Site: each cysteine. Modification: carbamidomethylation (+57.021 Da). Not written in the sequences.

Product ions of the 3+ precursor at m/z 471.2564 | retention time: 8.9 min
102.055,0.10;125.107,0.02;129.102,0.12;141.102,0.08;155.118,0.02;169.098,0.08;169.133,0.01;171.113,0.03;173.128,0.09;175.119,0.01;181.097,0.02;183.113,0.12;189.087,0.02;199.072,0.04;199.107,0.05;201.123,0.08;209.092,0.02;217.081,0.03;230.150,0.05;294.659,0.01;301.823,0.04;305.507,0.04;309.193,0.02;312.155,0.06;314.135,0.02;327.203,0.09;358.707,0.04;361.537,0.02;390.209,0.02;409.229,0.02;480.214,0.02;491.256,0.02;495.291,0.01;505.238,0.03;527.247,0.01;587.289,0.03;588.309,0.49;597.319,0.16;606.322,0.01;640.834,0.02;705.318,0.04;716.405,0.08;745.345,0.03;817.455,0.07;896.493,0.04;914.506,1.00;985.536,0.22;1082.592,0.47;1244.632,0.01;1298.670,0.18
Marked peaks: 175.119 (y1), 390.209 (y3), 491.256 (y4), 588.309 (y5), 294.659 (y5++), 716.405 (y6), 358.707 (y6++), 817.455 (y7), 409.229 (y7++), 914.506 (y8), 985.536 (y9), 1082.592 (y10), 361.537 (y10+++), 606.322 (y11++), 1298.670 (y12), 201.123 (b2), 896.493 (y8-H2O), 597.319 (y11-H2O++), 640.834 (y12-H2O++), 183.113 (b2-H2O), 312.155 (b3-H2O), 173.128 (a2), 141.102 (int(PA-CO)), 169.098 (int(PA)), 171.113 (int(PT-CO)), 181.097 (int(PT-H2O)), 189.087 (int(SE-CO)), 199.072 (int(SE-H2O)), 199.107 (int(PT)), 217.081 (int(SE)), 230.150 (int(TK)), 309.193 (int(PTK-H2O)), 314.135 (int(SEP)), 327.203 (int(PTK)), 495.291 (int(PAPTK)), 102.055 (immonium E)
Likeliest peptide: LSEPAPTKPTQSR
Match confidence: confident, 99%
Modified residues: none
Formula: C60H102N18O21
Calculated monoisotopic mass: 1410.7467 Da
Bond coverage: 11 of 12
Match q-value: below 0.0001
Neutral mass: 1410.747 Da
Residues the ladder does not order: Q11-S12

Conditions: Sample origin: Sordaria macrospora. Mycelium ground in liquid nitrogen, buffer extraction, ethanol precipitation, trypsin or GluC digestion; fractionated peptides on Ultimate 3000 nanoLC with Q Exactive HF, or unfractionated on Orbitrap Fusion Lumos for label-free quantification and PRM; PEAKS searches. Sample details: strain: R19027 (wild type); genotype: wild type; genome: PRJNA391581; material: mycelium; time: 7 days; medium: BMM liquid medium; method: trypsin digestion, pH 8. The proteins underwent trypsin digestion.